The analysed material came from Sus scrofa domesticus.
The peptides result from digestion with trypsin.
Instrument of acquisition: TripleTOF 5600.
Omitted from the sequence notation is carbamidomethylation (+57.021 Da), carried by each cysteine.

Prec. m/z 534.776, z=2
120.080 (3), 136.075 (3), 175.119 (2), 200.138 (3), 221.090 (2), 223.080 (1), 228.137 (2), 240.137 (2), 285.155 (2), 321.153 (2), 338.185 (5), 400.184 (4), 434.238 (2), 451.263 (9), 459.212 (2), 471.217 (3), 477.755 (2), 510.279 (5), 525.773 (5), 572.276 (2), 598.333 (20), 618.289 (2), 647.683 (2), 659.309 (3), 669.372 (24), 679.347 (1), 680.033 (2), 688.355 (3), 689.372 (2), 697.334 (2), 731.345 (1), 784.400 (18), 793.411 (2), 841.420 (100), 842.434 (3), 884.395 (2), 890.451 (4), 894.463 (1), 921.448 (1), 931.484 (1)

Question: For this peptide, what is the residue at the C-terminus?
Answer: Residue: arginine (R).

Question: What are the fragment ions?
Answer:
- 120.080: F immonium
- 136.075: Y immonium
- 175.119: y1
- 200.138: a3
- 228.137: b3
- 285.155: b4
- 321.153: y2-NH3
- 338.185: y2
- 400.184: b5
- 434.238: y3-NH3
- 451.263: y3
- 471.217: b6
- 477.755: y8^2+
- 525.773: precursor-H2O^2+
- 598.333: y4
- 618.289: b7
- 669.372: y5
- 784.400: y6
- 841.420: y7

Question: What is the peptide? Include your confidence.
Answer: GGIGDAFLYR
Probability correct: 99%
Could also be: none found